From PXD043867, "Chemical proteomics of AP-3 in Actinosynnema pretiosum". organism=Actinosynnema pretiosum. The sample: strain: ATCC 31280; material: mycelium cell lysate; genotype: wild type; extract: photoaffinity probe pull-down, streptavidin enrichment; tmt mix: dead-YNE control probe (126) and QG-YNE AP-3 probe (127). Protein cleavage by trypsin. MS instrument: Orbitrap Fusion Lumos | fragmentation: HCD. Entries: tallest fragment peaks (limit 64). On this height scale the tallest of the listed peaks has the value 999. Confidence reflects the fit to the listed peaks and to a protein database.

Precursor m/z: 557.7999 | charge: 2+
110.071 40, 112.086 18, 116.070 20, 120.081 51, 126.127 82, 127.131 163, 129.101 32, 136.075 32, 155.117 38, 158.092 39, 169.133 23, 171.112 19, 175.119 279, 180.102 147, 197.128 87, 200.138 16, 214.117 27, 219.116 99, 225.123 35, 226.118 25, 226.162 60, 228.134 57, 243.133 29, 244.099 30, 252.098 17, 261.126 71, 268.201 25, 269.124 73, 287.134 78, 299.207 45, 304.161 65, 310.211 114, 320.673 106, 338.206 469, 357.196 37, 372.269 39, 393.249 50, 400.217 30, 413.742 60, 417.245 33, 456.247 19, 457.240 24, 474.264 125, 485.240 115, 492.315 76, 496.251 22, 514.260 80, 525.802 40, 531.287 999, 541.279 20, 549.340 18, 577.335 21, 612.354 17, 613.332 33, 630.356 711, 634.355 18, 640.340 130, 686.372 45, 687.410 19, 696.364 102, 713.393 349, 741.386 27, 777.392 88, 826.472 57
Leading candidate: [Gln->pyro-Glu]-QLLM[Oxidation]VGGLER (prob. 0.99)
PTMs: cyclisation to pyroglutamate on the N-terminus and oxidation on M4; Elemental formula: C48H83N13O15S; Calculated mass: 1113.5852 Da; Precursor mass error: +0.0 ppm; Cleavages seen: 8 of 9; Neutral mass: 1113.585 Da
Peak labels:
y1: 175.119
y2: 304.161
y3: 417.245
y4: 474.264
y5: 531.287
y6: 630.356
y7: 777.392
b2: 225.123
b3: 338.206
b4: 485.240
y1-NH3: 158.092
y2-NH3: 287.134
y3-NH3: 400.217
y4-NH3: 457.240
y5-NH3: 514.260
y6-NH3: 613.332
y7-CH4SO: 713.393
y8-CH4SO: 826.472
b6-CH4SO: 577.335
b7-CH4SO: 634.355
a2: 197.128
a3: 310.211
p-CH4SO++: 525.802
internal-GL: 171.112
internal-VGG: 214.117
internal-GGL: 228.134
internal-LE: 243.133
internal-LM[Oxidation]: 261.126
imm. R-NH3: 112.086